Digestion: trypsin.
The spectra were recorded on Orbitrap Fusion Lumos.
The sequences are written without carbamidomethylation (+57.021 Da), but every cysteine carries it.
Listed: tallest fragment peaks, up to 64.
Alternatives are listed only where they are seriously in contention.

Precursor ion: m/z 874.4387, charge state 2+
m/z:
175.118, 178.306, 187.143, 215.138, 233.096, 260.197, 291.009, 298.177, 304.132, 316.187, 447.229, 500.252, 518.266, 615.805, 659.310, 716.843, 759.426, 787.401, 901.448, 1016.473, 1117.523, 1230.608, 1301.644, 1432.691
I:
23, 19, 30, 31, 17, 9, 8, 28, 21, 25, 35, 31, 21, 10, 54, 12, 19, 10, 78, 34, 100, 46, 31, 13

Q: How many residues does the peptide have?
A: Length: 17 residues.

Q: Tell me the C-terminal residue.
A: R = arginine.

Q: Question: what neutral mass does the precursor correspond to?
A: From (m/z − 1.00728) × 2 we get 1746.863 Da.

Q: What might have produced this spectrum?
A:
1) TLTMAITDGGKPDNTGR: very high, 99%

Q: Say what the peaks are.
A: y11 at 1117.52; y9 at 901.45; y6 at 659.31; y12 at 1230.61; b4 at 447.23; y10 at 1016.47; b5-H2O at 500.25; b2 at 215.14; b13 at 1301.64; a2 at 187.14; b3-H2O at 298.18; b3 at 316.19; y1 at 175.12; b5 at 518.27; internal TMA at 304.13; internal TM at 233.10; y14 at 1432.69; y14 2+ at 716.84; y12 2+ at 615.81; y7 at 787.40

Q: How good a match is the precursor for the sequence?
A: The calculated m/z is 874.4358, so the error is +3.3 ppm.